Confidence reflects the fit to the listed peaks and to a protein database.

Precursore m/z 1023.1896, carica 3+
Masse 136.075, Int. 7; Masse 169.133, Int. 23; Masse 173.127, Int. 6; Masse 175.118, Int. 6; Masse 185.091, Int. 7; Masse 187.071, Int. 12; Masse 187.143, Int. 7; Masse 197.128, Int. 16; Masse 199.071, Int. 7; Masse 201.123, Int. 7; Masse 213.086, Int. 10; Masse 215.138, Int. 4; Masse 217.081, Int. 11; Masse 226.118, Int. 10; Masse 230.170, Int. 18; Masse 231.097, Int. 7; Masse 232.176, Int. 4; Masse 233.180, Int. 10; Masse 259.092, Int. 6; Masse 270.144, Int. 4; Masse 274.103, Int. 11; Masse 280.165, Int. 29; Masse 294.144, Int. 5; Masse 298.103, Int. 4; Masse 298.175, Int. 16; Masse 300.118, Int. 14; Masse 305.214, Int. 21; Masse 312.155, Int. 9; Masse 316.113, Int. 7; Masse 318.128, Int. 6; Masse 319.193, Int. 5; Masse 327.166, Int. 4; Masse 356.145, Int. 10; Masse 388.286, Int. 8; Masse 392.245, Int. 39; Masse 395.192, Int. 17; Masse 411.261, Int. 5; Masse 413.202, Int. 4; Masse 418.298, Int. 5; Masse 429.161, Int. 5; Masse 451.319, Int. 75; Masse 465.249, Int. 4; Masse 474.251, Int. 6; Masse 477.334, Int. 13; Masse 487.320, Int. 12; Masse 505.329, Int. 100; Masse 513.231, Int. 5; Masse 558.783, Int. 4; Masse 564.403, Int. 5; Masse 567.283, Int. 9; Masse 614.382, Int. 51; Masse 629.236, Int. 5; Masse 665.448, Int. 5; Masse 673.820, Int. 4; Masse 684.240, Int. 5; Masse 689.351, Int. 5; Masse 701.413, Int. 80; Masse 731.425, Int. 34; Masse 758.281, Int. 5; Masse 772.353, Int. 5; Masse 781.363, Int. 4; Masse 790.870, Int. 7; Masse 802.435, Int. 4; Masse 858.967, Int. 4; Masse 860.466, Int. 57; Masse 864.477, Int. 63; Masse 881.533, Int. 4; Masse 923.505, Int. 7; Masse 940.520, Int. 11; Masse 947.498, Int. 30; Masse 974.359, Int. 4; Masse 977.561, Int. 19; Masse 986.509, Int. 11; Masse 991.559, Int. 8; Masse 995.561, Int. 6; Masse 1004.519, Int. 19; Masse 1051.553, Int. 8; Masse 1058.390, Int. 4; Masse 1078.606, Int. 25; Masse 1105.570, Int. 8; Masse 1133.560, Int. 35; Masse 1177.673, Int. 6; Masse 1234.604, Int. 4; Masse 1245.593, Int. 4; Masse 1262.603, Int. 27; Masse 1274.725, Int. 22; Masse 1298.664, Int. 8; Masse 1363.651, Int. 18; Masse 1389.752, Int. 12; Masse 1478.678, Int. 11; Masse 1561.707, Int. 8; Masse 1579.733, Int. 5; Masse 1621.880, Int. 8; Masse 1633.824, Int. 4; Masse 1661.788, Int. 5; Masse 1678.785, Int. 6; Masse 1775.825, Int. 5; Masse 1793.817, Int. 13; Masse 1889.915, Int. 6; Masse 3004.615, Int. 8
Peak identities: 136.075 [Y immonium]; 169.133 [internal PV-CO]; 173.127 [internal TV-CO]; 185.091 [internal DP-CO]; 187.071 [internal GE]; 187.143 [internal TL-CO]; 197.128 [internal PV]; 199.071 [internal ES-H2O]; 201.123 [internal TV]; 213.086 [internal DP]; 215.138 [internal TL]; 217.081 [internal ES]; 231.097 [internal ET]; 259.092 [internal EE]; 274.103 [internal ESG]; 280.165 [internal PVT-H2O]; 298.103 [internal GEE-H2O]; 298.175 [internal PVT]; 300.118 [internal TDT-H2O]; 305.214 [tag ion]; 312.155 [internal VDP]; 316.113 [internal GEE]; 318.128 [internal TDT]; 356.145 [internal PEE]; 392.245 [b1]; 411.261 [internal PVTL]; 413.202 [internal TVDP]; 451.319 [y1]; 477.334 [a2]; 487.320 [b2-H2O]; 505.329 [b2]; 614.382 [y2]; 629.236 [internal PEESGE]; 701.413 [y3]; 731.425 [b4]; 860.466 [b5]; 864.477 [y4]; 947.498 [b6]; 977.561 [y5]; 986.509 [b7-H2O]; 1004.519 [b7]; 1078.606 [y6]; 1105.570 [a8]; 1133.560 [b8]; 1177.673 [y7]; 1234.604 [a9]; 1262.603 [b9]; 1274.725 [y8]; 1363.651 [b10]; 1389.752 [y9]; 1478.678 [b11]; 1561.707 [b12-H2O]; 1579.733 [b12]; 1678.785 [b13]; 1793.817 [b14]
Likeliest peptide: [TMTpro]-SLPEESGEETDTVDPVTLYSYK[TMTpro], 99%
Monoisotopic mass: 3066.5418 Da
Protein's organism: Mus musculus

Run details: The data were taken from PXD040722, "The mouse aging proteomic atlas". Sampled organism(s): Mus musculus. The sample: strain: C57BL/6J; genotype: wild type; mixed in run: ages 6, 15, 24 and 30 months. Digestion was done with trypsin. MS instrument: Orbitrap Fusion Lumos.